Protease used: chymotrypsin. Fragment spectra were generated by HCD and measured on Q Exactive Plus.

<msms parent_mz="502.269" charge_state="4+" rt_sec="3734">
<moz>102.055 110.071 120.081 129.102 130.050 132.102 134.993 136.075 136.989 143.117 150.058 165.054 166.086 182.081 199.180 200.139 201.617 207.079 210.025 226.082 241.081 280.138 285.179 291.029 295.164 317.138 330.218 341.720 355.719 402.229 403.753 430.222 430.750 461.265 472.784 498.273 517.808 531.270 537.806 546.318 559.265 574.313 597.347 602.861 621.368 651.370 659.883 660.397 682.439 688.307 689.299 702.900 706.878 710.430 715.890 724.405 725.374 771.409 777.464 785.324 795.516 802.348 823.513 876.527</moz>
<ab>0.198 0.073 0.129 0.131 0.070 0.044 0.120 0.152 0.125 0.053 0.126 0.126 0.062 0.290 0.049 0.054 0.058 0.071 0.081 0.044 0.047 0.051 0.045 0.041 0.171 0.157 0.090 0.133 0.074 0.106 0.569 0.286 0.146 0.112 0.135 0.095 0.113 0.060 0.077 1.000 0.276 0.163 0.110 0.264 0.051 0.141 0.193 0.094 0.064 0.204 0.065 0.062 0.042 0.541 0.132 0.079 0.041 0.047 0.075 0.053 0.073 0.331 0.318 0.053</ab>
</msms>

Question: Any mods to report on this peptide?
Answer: Reportable modification: yes; carbamidomethylation on C2.

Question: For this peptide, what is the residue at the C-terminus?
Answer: F (phenylalanine).

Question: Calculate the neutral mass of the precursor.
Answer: Multiplying (m/z − 1.00728) by 4 gives a neutral mass of 2005.047 Da.

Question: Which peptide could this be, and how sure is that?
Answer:
#1 RC[+57.0215]LEENLGIDKRVTRF: 0.99

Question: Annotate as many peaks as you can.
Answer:
  166.086 y1
  403.753 y6^2
  461.265 y7^2
  517.808 y8^2
  546.318 y9^2
  602.861 y10^2
  659.883 y11^2
  724.405 y12^2
  317.138 b2
  430.222 b3
  559.265 b4
  280.138 b4^2
  688.307 b5
  802.348 b6
  660.397 y5-18
  537.806 y9-17^2
  651.370 y11-17^2
  715.890 y12-17^2
  785.324 b6-17
  402.229 a3
  531.270 a4
  102.055 imm E
  120.081 imm F

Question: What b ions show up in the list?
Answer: b2, b3, b4, b5 and b6.

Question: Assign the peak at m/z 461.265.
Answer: The peak at m/z 461.265 is the ion y7^2, which here means the last 7 residues (DKRVTRF), charge 2+.

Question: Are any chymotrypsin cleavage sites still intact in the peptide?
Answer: n = 2; after L3 and L7.